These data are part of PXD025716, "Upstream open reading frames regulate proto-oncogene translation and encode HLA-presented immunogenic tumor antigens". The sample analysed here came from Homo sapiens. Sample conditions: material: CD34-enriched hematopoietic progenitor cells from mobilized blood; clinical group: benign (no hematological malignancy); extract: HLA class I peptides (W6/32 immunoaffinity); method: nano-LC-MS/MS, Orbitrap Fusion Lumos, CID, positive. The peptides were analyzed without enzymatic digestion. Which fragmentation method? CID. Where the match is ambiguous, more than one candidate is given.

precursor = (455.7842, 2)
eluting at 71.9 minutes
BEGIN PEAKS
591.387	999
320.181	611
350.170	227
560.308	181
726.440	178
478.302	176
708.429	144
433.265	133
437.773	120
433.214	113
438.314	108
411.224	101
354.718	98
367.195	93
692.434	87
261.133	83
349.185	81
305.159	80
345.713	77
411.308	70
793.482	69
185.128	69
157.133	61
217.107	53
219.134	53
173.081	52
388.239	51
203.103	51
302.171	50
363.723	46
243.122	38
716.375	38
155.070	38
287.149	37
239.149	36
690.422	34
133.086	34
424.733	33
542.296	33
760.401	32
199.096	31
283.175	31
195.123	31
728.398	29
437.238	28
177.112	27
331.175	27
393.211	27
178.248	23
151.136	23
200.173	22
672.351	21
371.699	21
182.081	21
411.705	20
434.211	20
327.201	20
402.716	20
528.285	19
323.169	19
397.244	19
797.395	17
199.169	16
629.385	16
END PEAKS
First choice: ALPPVLTTV, 99%
Calculated mass: 909.5535 Da | Precursor error: +0.4 ppm | Share of listed intensity explained: 52% | Backbone bonds with an ion: 6 of 8 | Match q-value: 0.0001 | Source protein: La-related protein 1 (LARP1, Q6PKG0) | Residues: 131-139 | Precursor neutral mass: 909.554 Da | Order not fixed by the main ion series: A1-L2, P4-V5
Annotation:
BEGIN PEAKS
591.387	999 b6
320.181	611 y3
350.170	227 unassigned
560.308	181 unassigned
726.440	178 y7
478.302	176 b5
708.429	144 y7-H2O
433.265	133 y4
437.773	120 unassigned
433.214	113 unassigned
438.314	108 unassigned
411.224	101 unassigned
354.718	98 unassigned
367.195	93 unassigned
692.434	87 b7
261.133	83 unassigned
349.185	81 unassigned
305.159	80 unassigned
345.713	77 unassigned
411.308	70 unassigned
793.482	69 b8
185.128	69 b2
157.133	61 a2
217.107	53 unassigned
219.134	53 y2
173.081	52 unassigned
388.239	51 unassigned
203.103	51 internal TT
302.171	50 y3-H2O
363.723	46 unassigned
243.122	38 unassigned
716.375	38 unassigned
155.070	38 unassigned
287.149	37 unassigned
239.149	36 unassigned
690.422	34 unassigned
133.086	34 unassigned
424.733	33 unassigned
542.296	33 unassigned
760.401	32 unassigned
199.096	31 unassigned
283.175	31 unassigned
195.123	31 unassigned
728.398	29 unassigned
437.238	28 unassigned
177.112	27 unassigned
331.175	27 unassigned
393.211	27 unassigned
178.248	23 unassigned
151.136	23 unassigned
200.173	22 unassigned
672.351	21 unassigned
371.699	21 unassigned
182.081	21 unassigned
411.705	20 unassigned
434.211	20 unassigned
327.201	20 unassigned
402.716	20 unassigned
528.285	19 unassigned
323.169	19 unassigned
397.244	19 unassigned
797.395	17 unassigned
199.169	16 unassigned
629.385	16 y6
END PEAKS